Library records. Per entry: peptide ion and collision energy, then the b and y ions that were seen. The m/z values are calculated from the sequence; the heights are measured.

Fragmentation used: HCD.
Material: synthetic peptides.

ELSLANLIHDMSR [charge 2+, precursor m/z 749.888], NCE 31
175.119; 8 "y1"
243.134; 19 "b2"
262.151; 9 "y2"
330.166; 29 "b3"
379.684; 1 "y6 2+"
393.191; 29 "y3"
436.226; 1 "y7 2+"
443.250; 5 "b4"
493.248; 9 "y8 2+"
496.282; 13 "b9 2+"
508.218; 32 "y4"
514.287; 8 "b5"
528.766; 20 "y9 2+"
585.308; 20 "y10 2+"
628.330; 6 "b6"
628.824; 60 "y11 2+"
645.277; 100 "y5"
685.366; 12 "y12 2+"
758.361; 74 "y6"
854.498; 2 "b8"
871.445; 39 "y7"
985.488; 84 "y8"
991.557; 4 "b9"
1056.526; 84 "y9"
1106.584; 5 "b10"
1169.609; 17 "y10"
1237.625; 1 "b11"
1256.642; 37 "y11"

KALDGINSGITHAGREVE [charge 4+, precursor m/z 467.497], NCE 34
148.060; 32 "y1"
200.139; 5 "b2"
243.140; 2 "b5 2+"
247.129; 2 "y2"
299.682; 1 "b6 2+"
300.151; 2 "y8 3+"
313.223; 19 "b3"
356.703; 1 "b7 2+"
385.863; 1 "y11 3+"
399.199; 40 "y7 2+"
428.250; 13 "b4"
449.723; 51 "y8 2+"
485.272; 100 "b5"
506.265; 13 "y9 2+"
532.273; 3 "y4"
534.775; 37 "y10 2+"
578.291; 44 "y11 2+"
589.294; 32 "y5"
598.356; 26 "b6"
635.313; 38 "y12 2+"
660.331; 49 "y6"
712.399; 5 "b7"
720.365; 1 "y14 2+"
797.390; 26 "y7"
898.438; 24 "y8"
1011.522; 2 "y9"
1068.543; 3 "y10"

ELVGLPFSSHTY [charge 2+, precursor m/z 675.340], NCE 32
182.081; 4 "y1"
243.134; 30 "b2"
283.129; 2 "y2"
342.202; 3 "b3"
399.224; 12 "b4"
419.690; 10 "y7 2+"
420.188; 15 "y3"
476.232; 1 "y8 2+"
507.220; 5 "y4"
512.308; 2 "b5"
594.252; 8 "y5"
741.320; 7 "y6"
838.373; 100 "y7"
951.457; 5 "y8"
1008.479; 22 "y9"
1107.547; 10 "y10"

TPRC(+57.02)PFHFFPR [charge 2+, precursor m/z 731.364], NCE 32
175.119; 40 "y1"
199.108; 4 "b2"
272.172; 58 "y2"
355.209; 22 "b3"
419.240; 27 "y3"
448.713; 32 "b7 2+"
515.240; 17 "b4"
522.248; 44 "b8 2+"
554.263; 22 "y8 2+"
566.309; 24 "y4"
595.782; 31 "b9 2+"
632.314; 44 "y9 2+"
680.840; 67 "y10 2+"
703.367; 28 "y5"
759.361; 13 "b6"
896.420; 14 "b7"
947.489; 100 "y7"
1043.488; 17 "b8"
1107.519; 63 "y8"
1190.556; 35 "b9"

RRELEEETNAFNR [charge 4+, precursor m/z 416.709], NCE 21
175.119; 5 "y1"
218.619; 7 "y3 2+"
254.137; 6 "y4 2+"
289.162; 72 "y2"
311.159; 1 "y5 2+"
314.826; 1 "b7 3+"
342.693; 3 "b5 2+"
348.509; 4 "b8 3+"
361.683; 1 "y6 2+"
386.523; 1 "b9 3+"
407.214; 19 "b6 2+"
410.202; 4 "b10 3+"
436.230; 73 "y3"
471.736; 62 "b7 2+"
507.267; 36 "y4"
522.259; 46 "b8 2+"
579.281; 100 "b9 2+"
614.799; 26 "b10 2+"
621.310; 9 "y5"
688.334; 1 "b11 2+"
722.358; 1 "y6"

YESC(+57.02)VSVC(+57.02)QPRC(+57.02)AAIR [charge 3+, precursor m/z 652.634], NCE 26
175.119; 2 "y1"
293.113; 27 "b2"
380.145; 5 "b3"
422.235; 2 "y7 2+"
486.264; 2 "y8 2+"
540.176; 1 "b4"
566.279; 9 "y9 2+"
615.813; 8 "y10 2+"
639.244; 1 "b5"
659.329; 59 "y11 2+"
708.864; 29 "y12 2+"
788.879; 18 "y13 2+"
832.395; 100 "y14 2+"
896.916; 9 "y15 2+"

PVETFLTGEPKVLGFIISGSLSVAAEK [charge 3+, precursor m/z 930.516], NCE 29
147.113; 13 "y1"
197.128; 41 "b2"
276.155; 7 "y2"
326.171; 57 "b3"
347.193; 13 "y3"
418.230; 25 "y4"
427.219; 27 "b4"
517.298; 11 "y5"
531.295; 5 "y11 2+"
574.287; 29 "b5"
604.330; 19 "y6"
649.853; 9 "b12 2+"
687.371; 33 "b6"
706.395; 7 "b13 2+"
717.414; 10 "y7"
734.906; 5 "b14 2+"
788.419; 18 "b7"
804.446; 21 "y8"
808.440; 21 "b15 2+"
845.440; 11 "b8"
861.468; 53 "y9"
864.982; 11 "b16 2+"
908.533; 32 "y18 2+"
948.500; 100 "y10"
965.040; 5 "b18 2+"
974.483; 39 "b9"
1001.565; 17 "y20 2+"
1052.088; 30 "y21 2+"
1061.584; 73 "y11"
1071.536; 6 "b10"
1108.630; 25 "y22 2+"
1174.668; 23 "y12"
1182.165; 20 "y23 2+"
1297.210; 26 "y25 2+"
1298.699; 9 "b12"
1321.736; 7 "y13"
1378.758; 25 "y14"
1411.783; 7 "b13"
1491.842; 11 "y15"
1615.873; 7 "b15"

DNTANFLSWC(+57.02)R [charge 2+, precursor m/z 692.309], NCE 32
175.119; 16 "y1"
230.077; 41 "b2"
331.125; 26 "b3"
335.150; 21 "y2"
402.162; 5 "b4"
516.205; 2 "b5"
521.229; 28 "y3"
608.261; 100 "y4"
663.273; 7 "b6"
721.345; 75 "y5"
776.357; 1 "b7"
868.413; 52 "y6"
982.456; 81 "y7"
1053.493; 41 "y8"
1154.541; 14 "y9"